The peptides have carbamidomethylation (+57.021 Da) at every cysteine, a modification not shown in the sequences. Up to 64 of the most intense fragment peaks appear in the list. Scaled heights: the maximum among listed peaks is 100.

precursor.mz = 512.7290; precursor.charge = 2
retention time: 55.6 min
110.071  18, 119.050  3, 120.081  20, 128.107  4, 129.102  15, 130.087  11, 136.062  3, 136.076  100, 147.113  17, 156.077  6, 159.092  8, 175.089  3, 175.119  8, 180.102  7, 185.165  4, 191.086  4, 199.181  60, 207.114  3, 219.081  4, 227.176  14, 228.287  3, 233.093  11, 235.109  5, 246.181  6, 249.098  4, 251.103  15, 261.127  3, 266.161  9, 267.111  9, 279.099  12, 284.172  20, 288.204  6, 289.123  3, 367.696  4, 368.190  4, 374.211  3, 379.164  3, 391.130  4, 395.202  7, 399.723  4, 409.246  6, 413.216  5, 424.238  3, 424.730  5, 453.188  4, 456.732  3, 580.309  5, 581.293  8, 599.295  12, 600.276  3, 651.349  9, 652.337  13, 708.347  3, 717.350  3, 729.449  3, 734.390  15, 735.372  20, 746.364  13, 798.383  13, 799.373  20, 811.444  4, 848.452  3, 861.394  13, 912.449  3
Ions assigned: y1 +K at 147.113, y2 +H at 284.172, y3 +E at 413.216, y4 +W at 599.295, y5 +F at 746.364, y6 +D at 861.394, b2 +YD at 279.099, y1-H2O at 129.102, y1-NH3 at 130.087, y2-H2O at 266.161, y3-H2O at 395.202, a2 at 251.103, int(EH-H2O) at 249.098, int(EH) at 267.111, int(WEH) at 453.188, immonium H at 110.071, immonium F at 120.081, immonium Y at 136.076, immonium W at 159.092
Possible sequences:
1. YDFWEHK, near certain, 99%
Mods: none; Molecular formula: C50H61N11O13; Calculated monoisotopic mass: 1023.4450 Da; Precursor error: -1.5 ppm; Neutral mass: 1023.443 Da; Order not shown by the fragments: none
Probably mixed in: LIM[Oxidation]AGNYVK/2 at m/z 512.78, with b2 at 227.176, y2 at 246.181, b3 at 374.211, y3 at 409.246, y5 at 580.309, y6 at 651.349, y7 at 798.383

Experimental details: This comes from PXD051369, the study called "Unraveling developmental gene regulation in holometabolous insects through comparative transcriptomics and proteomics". This one is from Bombyx mori. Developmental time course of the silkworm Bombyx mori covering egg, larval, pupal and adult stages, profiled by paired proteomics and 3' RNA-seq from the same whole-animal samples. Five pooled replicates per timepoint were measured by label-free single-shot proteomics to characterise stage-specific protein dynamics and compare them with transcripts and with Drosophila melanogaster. enzyme=trypsin. Note that the data were acquired on Orbitrap Exploris 480 with HCD fragmentation.